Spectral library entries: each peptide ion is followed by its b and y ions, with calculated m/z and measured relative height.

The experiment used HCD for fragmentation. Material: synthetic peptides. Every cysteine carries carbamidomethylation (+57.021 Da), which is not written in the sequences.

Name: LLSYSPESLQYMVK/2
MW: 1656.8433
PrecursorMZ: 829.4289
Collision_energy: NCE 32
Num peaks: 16
147.113 180 y1
227.175 519 b2
246.181 60 y2
314.207 230 b3
377.222 60 y3
540.285 200 y4
547.781 280 y9++
591.297 110 y10++
668.344 160 y5
781.428 130 y6
868.460 210 y7
997.502 90 y8
1094.555 999 y9
1181.587 450 y10
1344.650 130 y11
1431.682 220 y12

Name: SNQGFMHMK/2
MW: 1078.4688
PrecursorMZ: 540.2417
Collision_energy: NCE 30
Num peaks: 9
147.113 529 y1
202.082 470 b2
278.153 270 y2
330.141 60 b3
415.212 280 y3
546.253 330 y4
693.321 230 y5
750.343 999 y6
878.401 340 y7

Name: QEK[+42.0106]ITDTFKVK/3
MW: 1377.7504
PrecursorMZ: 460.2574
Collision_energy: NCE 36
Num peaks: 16
147.113 699 y1
246.181 909 y2
258.108 200 b2
261.176 130 y4++
311.700 210 y5++
369.213 70 y6++
374.276 849 y3
419.737 170 y7++
428.214 679 b3
476.279 509 y8++
521.345 999 y4
541.298 60 b4
622.392 899 y5
737.419 669 y6
838.467 789 y7
951.551 90 y8

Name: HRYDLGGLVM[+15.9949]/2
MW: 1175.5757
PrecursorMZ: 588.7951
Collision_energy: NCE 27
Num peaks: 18
166.053 999 y1
265.122 539 y2
294.167 60 b2
378.206 50 y3
400.196 160 b7++
435.227 20 y4
456.738 769 b8++
457.231 270 b3
506.272 440 b9++
572.258 100 b4
605.333 30 y6
685.342 100 b5
742.363 70 b6
799.385 270 b7
883.423 20 y8
912.469 989 b8
1011.537 819 b9
1039.524 40 y9

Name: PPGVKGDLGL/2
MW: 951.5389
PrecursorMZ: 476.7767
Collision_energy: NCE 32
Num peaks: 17
132.102 270 y1
189.123 380 y2
195.113 40 b2
302.207 50 y3
326.177 150 b7++
351.203 110 b4
382.719 130 b8++
411.229 80 b9++
428.250 779 y9++
479.298 100 b5
602.351 150 y6
651.346 310 b7
701.419 60 y7
758.441 270 y8
764.430 180 b8
821.452 200 b9
855.493 999 y9

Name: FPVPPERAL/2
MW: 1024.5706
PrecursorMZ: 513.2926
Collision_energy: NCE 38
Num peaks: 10
245.128 320 b2
293.171 60 y5++
341.698 370 y6++
344.197 30 b3
359.240 60 y3
488.283 30 y4
585.336 400 y5
682.388 999 y6
781.457 180 y7
878.509 50 y8

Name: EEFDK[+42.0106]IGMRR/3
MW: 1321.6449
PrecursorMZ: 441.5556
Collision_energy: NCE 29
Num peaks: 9
175.119 70 y1
259.092 30 b2
260.145 130 y4++
316.687 140 y5++
401.739 599 y6++
459.253 969 y7++
519.282 20 y4
532.787 999 y8++
597.308 90 y9++

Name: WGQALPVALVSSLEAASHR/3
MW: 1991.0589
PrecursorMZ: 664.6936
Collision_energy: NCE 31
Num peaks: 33
175.119 110 y1
271.146 20 y5++
312.178 50 y2
372.167 190 b3
392.209 30 y7++
399.210 140 y3
435.725 20 y8++
443.204 130 b4
470.247 160 y4
479.241 70 y9++
528.775 50 y10++
541.284 330 y5
556.288 140 b5
585.317 40 y11++
620.836 120 y12++
653.341 50 b6
670.327 420 y6
718.896 659 y14++
752.409 60 b7
775.438 190 y15++
783.411 240 y7
810.957 70 y16++
823.446 120 b8
870.443 320 y8
903.497 70 y18++
936.530 70 b9
957.475 999 y9
1035.599 20 b10
1056.543 430 y10
1169.627 190 y11
1240.664 180 y12
1339.733 30 y13
1436.786 200 y14

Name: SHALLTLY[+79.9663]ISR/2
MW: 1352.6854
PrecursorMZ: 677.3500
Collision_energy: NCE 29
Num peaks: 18
175.119 60 y1
225.098 869 b2
262.151 40 y2
296.135 669 b3
375.235 10 y3
409.219 410 b4
522.303 250 b5
618.265 100 y4
623.351 60 b6
633.834 160 y10++
731.349 200 y5
736.435 10 b7
832.396 679 y6
945.481 609 y7
979.465 20 b8
1058.565 539 y8
1092.549 10 b9
1129.602 999 y9

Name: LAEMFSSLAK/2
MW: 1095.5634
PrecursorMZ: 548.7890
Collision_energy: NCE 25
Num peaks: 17
147.113 50 y1
185.128 729 b2
218.150 50 y2
314.171 320 b3
326.687 60 y6++
331.234 30 y3
392.207 20 y7++
418.266 80 y4
445.212 60 b4
456.728 60 y8++
492.247 30 y9++
505.298 250 y5
592.280 20 b5
652.366 490 y6
783.407 460 y7
912.450 999 y8
983.487 380 y9

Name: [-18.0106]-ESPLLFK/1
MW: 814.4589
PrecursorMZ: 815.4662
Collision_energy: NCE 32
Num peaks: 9
147.113 50 y1
294.181 539 y2
296.124 160 b3
407.265 230 y3
409.208 999 b4
520.349 10 y4
522.292 669 b5
617.402 200 y5
669.361 120 b6